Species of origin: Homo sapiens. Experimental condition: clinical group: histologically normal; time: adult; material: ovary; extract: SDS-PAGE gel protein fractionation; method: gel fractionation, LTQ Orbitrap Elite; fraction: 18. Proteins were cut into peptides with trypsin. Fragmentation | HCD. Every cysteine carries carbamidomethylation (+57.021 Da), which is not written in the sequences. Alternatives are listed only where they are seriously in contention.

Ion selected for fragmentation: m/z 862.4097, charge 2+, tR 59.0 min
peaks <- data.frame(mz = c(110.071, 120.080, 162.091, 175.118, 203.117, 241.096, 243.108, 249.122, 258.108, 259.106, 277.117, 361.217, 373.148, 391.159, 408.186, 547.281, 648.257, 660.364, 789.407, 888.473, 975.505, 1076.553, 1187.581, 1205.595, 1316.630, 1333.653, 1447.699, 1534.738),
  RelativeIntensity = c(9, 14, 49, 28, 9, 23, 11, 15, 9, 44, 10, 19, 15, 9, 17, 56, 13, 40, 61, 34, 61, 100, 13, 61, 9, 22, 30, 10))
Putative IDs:
  (ac)-FSNQETSVEIGESVR (confidence 0.99)
Mods: acetylation on the N-terminus
Mass error: -0.7 ppm
Bonds covered: 12 of 14
Neutral mass: 1722.805 Da
Residues the ladder does not order: G11-E12, S13-V14
Assigned peaks: 175.118 y1+, 361.217 y3+, 547.281 y5+, 660.364 y6+, 789.407 y7+, 888.473 y8+, 975.505 y9+, 1076.553 y10+, 1205.595 y11+, 1333.653 y12+, 1447.699 y13+, 1534.738 y14+, 277.117 b2+, 391.159 b3+, 648.257 b5+, 1187.581 y11-H2O+, 1316.630 y12-NH3+, 259.106 b2-H2O+, 373.148 b3-H2O+, 162.091 a1+, 249.122 a2+, 243.108 int NQ, 258.108 int QE, 120.080 imm(F)